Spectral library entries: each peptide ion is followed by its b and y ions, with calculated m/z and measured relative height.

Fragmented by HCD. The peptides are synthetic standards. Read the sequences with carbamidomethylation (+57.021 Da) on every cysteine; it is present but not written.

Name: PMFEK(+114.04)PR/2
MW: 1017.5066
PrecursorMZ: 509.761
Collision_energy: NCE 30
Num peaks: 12
175.1190 50 y1+
229.1005 260 b2+
272.1717 100 y2+
376.1689 30 b3+
395.7140 30 y5++
461.2342 20 y6++
505.2115 30 b4+
514.3096 140 y3+
643.3522 210 y4+
747.3494 20 b5+
790.4206 999 y5+
921.4611 490 y6+

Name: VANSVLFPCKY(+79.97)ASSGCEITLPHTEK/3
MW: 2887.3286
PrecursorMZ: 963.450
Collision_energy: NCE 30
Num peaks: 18
171.1128 110 b2+
285.1557 100 b3+
372.1878 160 b4+
377.2031 130 y3+
471.2562 130 b5+
584.3402 100 b6+
611.3148 999 y5+
680.3120 120 b11++
724.3988 120 y6+
731.4086 80 b7+
825.4465 420 y7+
938.5306 270 y8+
1067.5731 100 y9+
1079.4708 549 y18++
1153.0051 210 y19++
1209.5471 190 y20++
1284.6252 140 y11+
1302.5973 100 y22++

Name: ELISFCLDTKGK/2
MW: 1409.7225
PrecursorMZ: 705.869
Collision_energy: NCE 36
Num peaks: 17
147.1128 60 y1+
204.1343 300 y2+
243.1339 999 b2+
332.2292 230 y3+
356.2180 70 b3+
411.2129 90 y7++
433.2769 450 y4+
443.2500 20 b4+
484.7471 70 y8++
528.2631 80 y9++
548.3038 300 y5+
584.8052 50 y10++
661.3879 310 y6+
821.4186 539 y7+
968.4870 370 y8+
1055.5190 949 y9+
1168.6030 220 y10+

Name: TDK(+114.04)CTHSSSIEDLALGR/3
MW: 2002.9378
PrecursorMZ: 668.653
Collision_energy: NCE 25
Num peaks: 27
175.1190 60 y1+
217.0819 150 b2+
232.1404 110 y2+
345.2245 180 y3+
416.2616 380 y4+
429.1822 80 b6++
459.2198 110 b3+
472.6982 70 b7++
516.2142 90 b8++
529.3456 280 y5+
559.7302 140 b9++
616.2722 210 b10++
642.8307 110 y12++
644.3726 529 y6+
680.7935 250 b11++
693.3546 80 y13++
738.3070 290 b12++
773.4152 999 y7+
794.8490 190 b13++
886.4993 150 y8+
886.9096 60 b15++
894.4389 450 y15++
951.9523 120 y16++
973.5313 140 y9+
1060.5634 110 y10+
1118.4531 90 b9+
1147.5953 110 y11+

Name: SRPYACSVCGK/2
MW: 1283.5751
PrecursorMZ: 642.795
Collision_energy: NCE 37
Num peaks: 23
147.1128 410 y1+
204.1343 699 y2+
244.1404 290 b2+
288.1505 90 b5++
364.1649 999 y3+
368.1658 80 b6++
411.6818 60 b7++
461.2160 20 b8++
463.2333 90 y4+
504.2565 90 b4+
521.2283 80 y9++
550.2654 90 y5+
575.2936 210 b5+
599.2788 10 y10++
710.2960 80 y6+
735.3243 170 b6+
781.3331 110 y7+
822.3563 599 b7+
921.4247 410 b8+
944.3964 40 y8+
1041.4492 170 y9+
1081.4553 120 b9+
1138.4768 100 b10+

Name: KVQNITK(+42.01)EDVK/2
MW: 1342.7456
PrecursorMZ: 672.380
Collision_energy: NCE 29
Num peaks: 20
147.1128 789 y1+
228.1707 263 b2+
246.1812 736 y2+
356.2292 105 b3+
361.2082 316 y3+
490.2508 263 y4+
549.7931 228 b9++
558.7984 105 y9++
583.3562 351 b5+
660.3563 210 y5+
684.4039 245 b6+
761.4039 947 y6+
854.5094 228 b7+
874.4880 298 y7+
983.5520 245 b8+
988.5309 631 y8+
1098.5790 999 b9+
1116.5895 877 y9+
1197.6473 438 b10+
1215.6580 614 y10+

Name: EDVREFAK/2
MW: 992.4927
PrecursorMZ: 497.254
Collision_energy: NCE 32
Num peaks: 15
147.1128 390 y1+
218.1499 150 y2+
245.0768 50 b2+
365.2183 70 y3+
375.2189 999 y6++
388.6823 10 b6++
432.7323 70 y7++
494.2609 30 y4+
500.2463 40 b4+
629.2889 120 b5+
650.3621 40 y5+
749.4304 60 y6+
776.3574 220 b6+
847.3945 360 b7+
864.4574 60 y7+

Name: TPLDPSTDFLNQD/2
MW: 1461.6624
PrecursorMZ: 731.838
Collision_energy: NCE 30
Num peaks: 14
134.0448 40 y1+
199.1077 110 b2+
262.1034 559 y2+
312.1918 100 b3+
376.1463 330 y3+
427.2187 659 b4+
489.2303 70 y4+
524.2715 30 b5+
611.3035 150 b6+
712.3512 100 b7+
827.3781 839 b8+
974.4465 999 b9+
1087.5306 410 b10+
1201.5735 190 b11+

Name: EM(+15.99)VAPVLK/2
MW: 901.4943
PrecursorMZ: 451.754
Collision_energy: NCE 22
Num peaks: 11
147.1128 90 y1+
260.1969 100 y2+
277.0853 130 b2+
313.7154 20 y6++
359.2653 40 y3+
376.1537 30 b3+
387.2331 90 y7++
447.1908 20 b4+
456.3181 999 y4+
527.3552 699 y5+
626.4236 779 y6+

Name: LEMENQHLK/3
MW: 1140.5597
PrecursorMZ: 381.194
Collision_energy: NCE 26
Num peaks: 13
147.1128 493 y1+
243.1339 590 b2+
260.1969 385 y2+
320.1823 156 y5++
384.7036 180 y6++
397.2558 373 y3+
450.2238 963 y7++
514.7451 169 y8++
525.3143 169 y4+
639.3573 939 y5+
768.3999 999 y6+
882.3774 36 b7+
899.4404 48 y7+

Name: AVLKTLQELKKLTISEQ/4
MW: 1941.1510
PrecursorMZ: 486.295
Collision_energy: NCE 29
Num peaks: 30
147.0764 724 y1+
171.1128 999 b2+
276.1190 14 y2+
284.1969 116 b3+
363.1510 29 y3+
377.7447 72 b7++
412.2918 43 b4+
442.2660 72 b8++
489.6483 29 b13+++
513.3395 87 b5+
527.3430 87 b14+++
530.3240 29 y9++
553.6611 29 y14+++
556.3537 130 b15+++
591.3558 174 y15+++
599.3679 550 b16+++
624.3786 43 y16+++
626.4236 101 b6+
626.9030 58 b11++
683.4450 130 b12++
715.4167 14 y12++
733.9689 188 b13++
754.4822 101 b7+
765.9405 130 y13++
790.5109 188 b14++
829.9880 29 y14++
834.0269 72 b15++
883.5247 145 b8+
996.6088 58 b9+
1124.7037 14 b10+

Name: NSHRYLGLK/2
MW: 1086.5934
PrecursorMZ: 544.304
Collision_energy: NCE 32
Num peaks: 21
147.1128 999 y1+
202.0822 100 b2+
260.1969 210 y2+
317.2183 460 y3+
329.6564 50 b5++
339.1411 60 b3+
386.1985 100 b6++
414.7092 639 b7++
430.3024 80 y4+
443.7665 599 y7++
471.2512 300 b8++
487.2825 519 y8++
495.2422 160 b4+
593.3657 120 y5+
658.3056 140 b5+
749.4669 230 y6+
771.3896 350 b6+
828.4111 709 b7+
886.5258 240 y7+
941.4952 929 b8+
973.5578 40 y8+